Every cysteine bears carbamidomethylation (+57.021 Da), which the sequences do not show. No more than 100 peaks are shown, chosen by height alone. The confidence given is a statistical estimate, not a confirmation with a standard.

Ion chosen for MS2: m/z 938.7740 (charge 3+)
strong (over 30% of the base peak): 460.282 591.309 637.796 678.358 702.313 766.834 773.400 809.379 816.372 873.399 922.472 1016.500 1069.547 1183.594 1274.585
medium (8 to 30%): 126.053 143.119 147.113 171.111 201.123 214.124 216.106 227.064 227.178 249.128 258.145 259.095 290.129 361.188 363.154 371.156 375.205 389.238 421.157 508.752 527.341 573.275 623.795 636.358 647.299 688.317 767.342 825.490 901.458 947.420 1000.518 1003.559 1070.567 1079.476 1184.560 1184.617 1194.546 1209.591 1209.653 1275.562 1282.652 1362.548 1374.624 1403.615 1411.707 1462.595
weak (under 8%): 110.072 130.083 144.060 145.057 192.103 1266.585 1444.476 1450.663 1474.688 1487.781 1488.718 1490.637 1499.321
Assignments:
- 147.113: y1 +K
- 389.238: y3 +LE
- 460.282: y4 +A
- 591.309: y5 +M
- 678.358: y6 +S
- 809.379: y7 +M
- 922.472: y8 +L
- 1069.547: y9 +F
- 1183.594: y10 +N
- 1282.652: y11 +V
- 1411.707: y12 +E
- 171.111: b2 +GL
- 636.358: b6
- 773.400: b7 +H
- 901.458: b8 +Q
- 1016.500: b9 +D
- 508.752: b9++
- 573.275: b10++ +E
- 1274.585: b11 +E
- 637.796: b11++
- 1403.615: b12 +E
- 702.313: b12++
- 766.834: b13++ +E
- 816.372: b14++ +V
- 873.399: b15++ +N
- 258.145: y2-H2O
- 143.119: a2
- 201.123: internal-LS
- 227.178: internal-LL
- 259.095: internal-EE
- 361.188: internal-VNF
- 375.205: internal-NFL
- 421.157: internal-MSMA
- 110.072: imm. H
- 767.342: b13++ M+1
Ranking: {"GLLSHQHQDEEEEVNFLMSMALEK": "confident, 99%"}
Calculated monoisotopic mass: 2813.3000 Da
Intensity explained: 71%
Bond coverage: 18 of 23
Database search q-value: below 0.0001
Measured neutral mass: 2813.300 Da
Order not fixed by the main ion series: G1-L2, L3-Q6, L22-E23

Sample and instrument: Biological source: Sus scrofa domesticus. Sample details: material: spermatozoa. Proteolysis was carried out with trypsin. MS used: TripleTOF 5600.